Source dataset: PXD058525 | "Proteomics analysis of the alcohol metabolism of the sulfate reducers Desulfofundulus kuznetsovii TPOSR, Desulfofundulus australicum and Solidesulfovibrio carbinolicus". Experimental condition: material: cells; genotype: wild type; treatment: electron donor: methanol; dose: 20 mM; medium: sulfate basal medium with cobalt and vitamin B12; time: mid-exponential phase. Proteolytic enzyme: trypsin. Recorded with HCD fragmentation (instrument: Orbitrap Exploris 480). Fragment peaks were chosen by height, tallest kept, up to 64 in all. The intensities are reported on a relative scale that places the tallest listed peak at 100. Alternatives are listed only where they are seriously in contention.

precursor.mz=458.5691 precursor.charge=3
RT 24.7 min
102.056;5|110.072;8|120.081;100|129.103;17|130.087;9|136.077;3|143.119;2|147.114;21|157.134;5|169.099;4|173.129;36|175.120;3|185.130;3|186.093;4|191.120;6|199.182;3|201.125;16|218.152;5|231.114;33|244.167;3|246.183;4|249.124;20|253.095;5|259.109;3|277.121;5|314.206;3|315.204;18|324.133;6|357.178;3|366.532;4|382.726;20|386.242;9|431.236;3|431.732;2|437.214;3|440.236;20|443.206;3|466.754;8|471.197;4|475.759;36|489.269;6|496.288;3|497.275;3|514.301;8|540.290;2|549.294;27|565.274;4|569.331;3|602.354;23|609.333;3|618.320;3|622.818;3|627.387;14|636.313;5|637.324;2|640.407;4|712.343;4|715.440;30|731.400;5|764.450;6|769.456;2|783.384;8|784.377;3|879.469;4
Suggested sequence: EFFADHLQAPAK
Match probability: 99%
Modified residues: none | Calculated monoisotopic mass: 1372.6776 Da | Intensity explained: 64% | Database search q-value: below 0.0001 | Protein match: Uncharacterized protein (C3Y92_02595, A0A4P6HHE6)
Interpreted peaks: 120.081: imm(F), 475.759: y9++, 549.294: y10++, 147.114: y1, 382.726: y7++, 249.124: a2, 440.236: y8++, 315.204: y3, 129.103: y1-H2O, 201.125: y2-NH3, 627.387: y6, 130.087: y1-NH3, 386.242: y4, 110.072: imm(H), 514.301: y5, 466.754: y9-H2O++, 324.133: internal ADH, 764.450: y7, 253.095: internal DH, 218.152: y2, 277.121: b2, 102.056: a1, 879.469: y8, 366.532: y10+++, 169.099: internal AP, 259.109: b2-H2O, 497.275: y5-NH3, 431.236: y8-H2O++, 437.214: internal ADHL, 540.290: y10-H2O++, 431.732: y8-NH3++